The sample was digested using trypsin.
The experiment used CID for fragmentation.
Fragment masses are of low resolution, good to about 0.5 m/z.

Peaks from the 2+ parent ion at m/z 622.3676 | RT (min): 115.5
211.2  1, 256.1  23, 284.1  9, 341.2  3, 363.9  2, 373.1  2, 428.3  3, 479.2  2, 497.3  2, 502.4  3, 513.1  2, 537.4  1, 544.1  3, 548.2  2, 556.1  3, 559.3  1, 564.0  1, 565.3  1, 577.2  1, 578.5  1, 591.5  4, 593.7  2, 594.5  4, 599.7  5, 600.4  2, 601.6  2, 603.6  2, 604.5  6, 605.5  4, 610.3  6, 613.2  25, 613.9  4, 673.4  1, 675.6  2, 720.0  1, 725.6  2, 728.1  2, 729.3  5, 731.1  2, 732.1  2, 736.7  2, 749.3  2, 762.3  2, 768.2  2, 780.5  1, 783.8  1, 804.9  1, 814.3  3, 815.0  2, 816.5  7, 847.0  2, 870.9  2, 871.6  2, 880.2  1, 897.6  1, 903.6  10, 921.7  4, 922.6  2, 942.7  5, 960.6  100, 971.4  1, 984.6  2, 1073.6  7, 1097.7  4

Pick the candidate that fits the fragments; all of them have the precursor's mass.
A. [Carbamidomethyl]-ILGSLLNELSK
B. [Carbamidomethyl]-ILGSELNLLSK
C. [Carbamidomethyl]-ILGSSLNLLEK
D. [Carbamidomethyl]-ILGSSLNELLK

D - [Carbamidomethyl]-ILGSSLNELLK. Matched b and y ion counts: 11 for A, 10 for B, 11 for C and 14 for D.

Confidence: highly likely, 85%
Ions assigned: y9 960.6 | precursor-H2O(2+) 613.2 | a2 256.1 | y8 903.6 | b2 284.1 | y10 1073.6 | y7 816.5 | b6-H2O 610.3 | y9-H2O 942.7 | b10 1097.7 | b3 341.2 | y4 502.4 | b4 428.3 | b8 871.6 | b9 984.6